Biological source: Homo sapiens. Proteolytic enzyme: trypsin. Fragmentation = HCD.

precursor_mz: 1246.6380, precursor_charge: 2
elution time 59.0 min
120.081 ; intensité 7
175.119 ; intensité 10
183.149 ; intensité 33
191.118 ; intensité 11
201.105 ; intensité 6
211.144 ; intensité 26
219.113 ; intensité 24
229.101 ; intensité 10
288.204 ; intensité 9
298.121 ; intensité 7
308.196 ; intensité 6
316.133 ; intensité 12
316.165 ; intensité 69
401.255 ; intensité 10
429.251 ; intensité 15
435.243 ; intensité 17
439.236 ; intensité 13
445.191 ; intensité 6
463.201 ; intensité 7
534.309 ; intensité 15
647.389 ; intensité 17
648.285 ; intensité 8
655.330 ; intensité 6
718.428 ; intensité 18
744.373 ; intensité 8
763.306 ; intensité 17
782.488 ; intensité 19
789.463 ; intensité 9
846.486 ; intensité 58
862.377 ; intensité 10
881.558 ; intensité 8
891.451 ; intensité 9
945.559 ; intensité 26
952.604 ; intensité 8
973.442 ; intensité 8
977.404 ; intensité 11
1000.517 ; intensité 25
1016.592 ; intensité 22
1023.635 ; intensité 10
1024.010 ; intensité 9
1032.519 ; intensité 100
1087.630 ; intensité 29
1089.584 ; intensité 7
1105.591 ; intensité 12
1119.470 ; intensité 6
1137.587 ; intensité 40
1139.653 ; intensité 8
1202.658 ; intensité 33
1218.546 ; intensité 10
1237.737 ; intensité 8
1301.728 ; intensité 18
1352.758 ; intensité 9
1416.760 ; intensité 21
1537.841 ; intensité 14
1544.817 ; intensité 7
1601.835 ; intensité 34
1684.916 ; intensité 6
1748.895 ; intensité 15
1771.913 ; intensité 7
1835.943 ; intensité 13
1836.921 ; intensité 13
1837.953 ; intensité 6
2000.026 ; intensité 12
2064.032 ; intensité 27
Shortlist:
#1 AFPLPMSFGQDVDAAVGAALVM[Oxidation]LR [99%]
Molecular formula: C112H178N28O32S2; Theoretical neutral mass: 2491.2603 Da; Precursor error: +0.4 ppm; Bond coverage: 21 of 23; From protein: Sedoheptulokinase (SHPK, Q9UHJ6); Residues: 447-470; Protein's organism: Homo sapiens; Measured neutral mass: 2491.261 Da; Order not fixed by the main ion series: A1-F2, P5-M6
Peak labels: y1 at 175.119 | y2 at 288.204 | y3 at 435.243 | y4 at 534.309 | y5 at 647.389 | y6 at 718.428 | y7 at 789.463 | y8 at 846.486 | y9 at 945.559 | y10 at 1016.592 | y11 at 1087.630 | y12 at 1202.658 | y13 at 1301.728 | y14 at 1416.760 | y15 at 1544.817 | y16 at 1601.835 | y17 at 1748.895 | y18 at 1835.943 | y20 at 2064.032 | y20++ at 1032.519 | y22++ at 1137.587 | b2 at 219.113 | b3 at 316.165 | b4 at 429.251 | b7 at 744.373 | b8 at 891.451 | y8-CH4SO at 782.488 | y9-CH4SO at 881.558 | y11-CH4SO at 1023.635 | y13-CH4SO at 1237.737 | y14-CH4SO at 1352.758 | y16-CH4SO at 1537.841 | y17-CH4SO at 1684.916 | y20-CH4SO at 2000.026 | y20-CH4SO++ at 1000.517 | y20-NH3++ at 1024.010 | y22-CH4SO++ at 1105.591 | b2-H2O at 201.105 | a2 at 191.118 | a4 at 401.255 | internal PL-CO at 183.149 | internal PL at 211.144 | internal PM at 229.101 | internal PMS-H2O at 298.121 | internal PLP at 308.196 | internal PMS at 316.133 | internal PLPM at 439.236 | internal PMSF at 463.201 | internal PMSFGQ at 648.285 | imm. F at 120.081